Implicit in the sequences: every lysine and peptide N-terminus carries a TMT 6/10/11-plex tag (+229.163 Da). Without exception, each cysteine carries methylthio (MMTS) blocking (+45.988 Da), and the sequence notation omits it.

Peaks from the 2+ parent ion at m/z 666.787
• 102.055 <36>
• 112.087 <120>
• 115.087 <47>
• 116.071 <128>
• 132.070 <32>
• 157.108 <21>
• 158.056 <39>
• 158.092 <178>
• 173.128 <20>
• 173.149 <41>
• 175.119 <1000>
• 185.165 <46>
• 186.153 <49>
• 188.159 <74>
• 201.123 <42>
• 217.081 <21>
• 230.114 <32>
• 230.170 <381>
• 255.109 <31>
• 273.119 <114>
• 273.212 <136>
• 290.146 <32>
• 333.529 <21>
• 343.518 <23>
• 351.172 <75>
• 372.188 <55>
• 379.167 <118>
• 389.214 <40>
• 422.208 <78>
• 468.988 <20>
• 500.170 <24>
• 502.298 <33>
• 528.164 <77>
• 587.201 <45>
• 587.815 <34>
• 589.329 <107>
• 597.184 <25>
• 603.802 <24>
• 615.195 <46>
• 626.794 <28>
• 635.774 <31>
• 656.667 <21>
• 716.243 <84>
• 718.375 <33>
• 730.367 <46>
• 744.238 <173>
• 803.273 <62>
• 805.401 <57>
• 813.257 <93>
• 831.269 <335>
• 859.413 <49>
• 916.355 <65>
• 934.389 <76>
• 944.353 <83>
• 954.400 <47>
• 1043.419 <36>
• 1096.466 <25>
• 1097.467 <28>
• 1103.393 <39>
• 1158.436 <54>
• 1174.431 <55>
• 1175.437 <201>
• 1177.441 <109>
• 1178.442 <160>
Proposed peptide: CCSESLVDR 0.99
Modified residues: only the fixed ones
Molecular formula: C48[13C]4H90N13[15N]O18S4
Calculated monoisotopic mass: 1331.5545 Da
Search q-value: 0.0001
Source protein: Albumin (ALB, P49065)
Precursor neutral mass: 1331.559 Da
Stretches of unproven order: none
Labelled peaks:
| m/z | ion |
|---|---|
| 102.055 | immonium E |
| 112.087 | immonium R-NH3 |
| 157.108 | y_1-H2O |
| 158.092 | y_1-NH3 |
| 173.128 | int SL-CO |
| 175.119 | y_1 |
| 201.123 | int SL |
| 217.081 | int SE |
| 230.170 | intact tag |
| 273.119 | y_2-NH3 |
| 290.146 | y_2 |
| 351.172 | a_1 |
| 372.188 | y_3-NH3 |
| 379.167 | b_1 |
| 389.214 | y_3 |
| 500.170 | a_2 |
| 502.298 | y_4 |
| 528.164 | b_2 |
| 587.201 | a_3 |
| 589.329 | y_5 |
| 597.184 | b_3-H2O |
| 615.195 | b_3 |
| 716.243 | a_4 |
| 718.375 | y_6 |
| 744.238 | b_4 |
| 803.273 | a_5 |
| 805.401 | y_7 |
| 813.257 | b_5-H2O |
| 831.269 | b_5 |
| 916.355 | a_6 |
| 944.353 | b_6 |
| 954.400 | y_8 |
| 1043.419 | b_7 |

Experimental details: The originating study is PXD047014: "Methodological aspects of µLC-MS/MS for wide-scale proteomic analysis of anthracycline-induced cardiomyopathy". Species sampled: Oryctolagus cuniculus. Recorded for this sample: strain: New Zealand White; material: left ventricular myocardium; tmt channels: daunorubicin-treated and saline control, 3 animals each. The proteins underwent trypsin digestion. Fragmentation was carried out by HCD, with Q Exactive as the instrument.